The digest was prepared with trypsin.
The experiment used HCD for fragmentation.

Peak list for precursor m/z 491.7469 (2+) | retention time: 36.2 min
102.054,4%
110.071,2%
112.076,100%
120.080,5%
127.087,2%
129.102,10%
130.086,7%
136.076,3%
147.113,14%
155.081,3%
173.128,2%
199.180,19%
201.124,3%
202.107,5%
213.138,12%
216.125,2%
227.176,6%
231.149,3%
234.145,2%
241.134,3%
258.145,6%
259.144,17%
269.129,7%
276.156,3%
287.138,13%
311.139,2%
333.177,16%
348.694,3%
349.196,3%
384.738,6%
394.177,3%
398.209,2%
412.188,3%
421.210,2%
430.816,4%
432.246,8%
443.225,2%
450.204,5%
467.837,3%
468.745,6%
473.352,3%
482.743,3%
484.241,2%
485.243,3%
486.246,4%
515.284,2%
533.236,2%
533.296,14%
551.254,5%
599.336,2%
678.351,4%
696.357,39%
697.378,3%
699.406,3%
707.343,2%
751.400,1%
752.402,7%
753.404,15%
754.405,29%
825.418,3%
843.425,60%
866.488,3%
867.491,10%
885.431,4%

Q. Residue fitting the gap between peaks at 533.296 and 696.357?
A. Here the gap is 163.061, a match for tyrosine (Y) with its residue mass of 163.063.

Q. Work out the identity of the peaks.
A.
147.113  y1
276.156  y2
333.177  y3
432.246  y4
533.296  y5
696.357  y6
843.425  y7
287.138  b2
450.204  b3
551.254  b4
707.343  b6
129.102  y1-H2O
130.086  y1-NH3
258.145  y2-H2O
515.284  y5-H2O
678.351  y6-H2O
825.418  y7-H2O
269.129  b2-H2O
533.236  b4-H2O
112.076  a1
259.144  a2
482.743  precursor-H2O 2+
173.128  TV-CO internal
201.124  TV internal
311.139  FY internal
394.177  FYT-H2O internal
412.188  FYT internal
421.210  YTVG internal
102.054  imm(E)
120.080  imm(F)
136.076  imm(Y)

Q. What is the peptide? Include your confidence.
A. [Acetyl]-PFYTVGEK (very strong)